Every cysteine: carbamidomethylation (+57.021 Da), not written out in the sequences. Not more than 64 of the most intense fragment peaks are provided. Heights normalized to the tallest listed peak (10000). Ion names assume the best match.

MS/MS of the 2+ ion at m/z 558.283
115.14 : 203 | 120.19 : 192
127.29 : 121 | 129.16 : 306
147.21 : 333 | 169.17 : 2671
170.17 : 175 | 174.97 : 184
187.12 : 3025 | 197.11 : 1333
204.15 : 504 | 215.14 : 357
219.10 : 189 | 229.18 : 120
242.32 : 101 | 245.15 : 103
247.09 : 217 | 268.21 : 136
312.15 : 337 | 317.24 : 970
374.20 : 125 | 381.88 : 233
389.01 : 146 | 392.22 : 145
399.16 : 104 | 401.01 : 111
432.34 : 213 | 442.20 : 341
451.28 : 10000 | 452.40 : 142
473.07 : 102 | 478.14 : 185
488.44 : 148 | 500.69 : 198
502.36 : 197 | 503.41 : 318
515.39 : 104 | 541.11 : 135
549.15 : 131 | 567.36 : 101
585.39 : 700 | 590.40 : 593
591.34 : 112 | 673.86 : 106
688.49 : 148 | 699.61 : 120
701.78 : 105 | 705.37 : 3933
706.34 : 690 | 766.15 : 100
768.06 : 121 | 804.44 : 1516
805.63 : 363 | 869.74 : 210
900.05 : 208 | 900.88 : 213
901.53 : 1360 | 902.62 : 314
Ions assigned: 129.16 = y1-H2O+ | 147.21 = y1+ | 187.12 = a2+ | 197.11 = b2-H2O+ | 204.15 = y2+ | 215.14 = b2+ | 312.15 = b3+ | 317.24 = y3+ | 432.34 = y4+ | 451.28 = y9++ | 503.41 = y5+ | 585.39 = a6+ | 590.40 = y6+ | 591.34 = y6+ isotope | 705.37 = y7+ | 706.34 = y7+ isotope | 804.44 = y8+ | 805.63 = y8+ isotope | 901.53 = y9+ | 902.62 = y9+ isotope
Peptide candidates:
- DVPVDSADLGK (near certain)
Molecular formula: C47H78N12O19
Calculated monoisotopic mass: 1114.5506 Da
Intensity explained: 76%
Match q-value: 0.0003
Order taken from the database: D1-V2

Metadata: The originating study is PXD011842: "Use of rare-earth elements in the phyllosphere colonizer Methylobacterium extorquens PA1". The sample was sourced from Methylorubrum extorquens PA1. Proteins were cut into peptides with trypsin. MS instrument: Orbitrap Fusion | fragmentation: HCD. Fragment masses are of low resolution, good to about 0.5 m/z.